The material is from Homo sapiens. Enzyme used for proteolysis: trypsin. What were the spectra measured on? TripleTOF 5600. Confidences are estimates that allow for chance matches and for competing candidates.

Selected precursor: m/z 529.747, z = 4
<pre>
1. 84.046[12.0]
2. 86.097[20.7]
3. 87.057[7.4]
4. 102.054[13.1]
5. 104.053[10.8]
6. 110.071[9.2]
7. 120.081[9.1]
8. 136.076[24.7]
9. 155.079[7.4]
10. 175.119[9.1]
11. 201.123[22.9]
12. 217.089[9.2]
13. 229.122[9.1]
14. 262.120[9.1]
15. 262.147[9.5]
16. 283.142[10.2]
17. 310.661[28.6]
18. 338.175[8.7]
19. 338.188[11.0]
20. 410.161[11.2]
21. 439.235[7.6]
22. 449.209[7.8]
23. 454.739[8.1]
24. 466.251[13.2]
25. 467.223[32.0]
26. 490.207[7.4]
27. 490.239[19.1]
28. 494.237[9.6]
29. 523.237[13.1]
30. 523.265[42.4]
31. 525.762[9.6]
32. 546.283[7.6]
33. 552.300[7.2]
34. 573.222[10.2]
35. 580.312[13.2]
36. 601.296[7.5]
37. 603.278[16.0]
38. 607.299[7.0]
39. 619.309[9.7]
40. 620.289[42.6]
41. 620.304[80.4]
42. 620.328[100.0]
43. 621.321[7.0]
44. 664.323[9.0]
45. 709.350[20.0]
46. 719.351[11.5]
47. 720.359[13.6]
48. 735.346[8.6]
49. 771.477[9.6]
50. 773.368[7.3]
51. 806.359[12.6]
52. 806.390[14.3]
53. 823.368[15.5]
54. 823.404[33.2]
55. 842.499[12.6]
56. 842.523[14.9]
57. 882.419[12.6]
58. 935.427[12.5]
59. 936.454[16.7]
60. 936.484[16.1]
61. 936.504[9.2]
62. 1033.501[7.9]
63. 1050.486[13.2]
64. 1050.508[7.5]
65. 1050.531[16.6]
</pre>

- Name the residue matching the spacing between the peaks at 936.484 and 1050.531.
  They sit 114.047 apart, and that matches asparagine (N) (residue mass 114.043).

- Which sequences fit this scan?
  SELHIENLNMEADPGQYR
Estimated confidence: confident

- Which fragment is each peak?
  175.119: y1
338.188: y2
523.265: y4
620.304: y5
310.661: y5²⁺
735.346: y6
806.390: y7
935.427: y8
467.223: b4
580.312: b5
709.350: b6
823.404: b7
936.484: b8
1050.531: b9
525.762: b9²⁺
603.278: y5-NH3
449.209: b4-H2O
806.359: b7-NH3
1033.501: b9-NH3
439.235: a4
283.142: int(PGQ)
494.237: int(HIEN)
84.046: Imm-E-H2O
86.097: Imm-L/I
87.057: Imm-N
102.054: Imm-E
104.053: Imm-M
110.071: Imm-H
136.076: Imm-Y

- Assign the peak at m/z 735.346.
  The ion y6 gives the peak at m/z 735.346; it corresponds to the last 6 residues (DPGQYR), charge 1+.

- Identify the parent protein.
  Basigin (BSG, P35613), residues 283 to 300.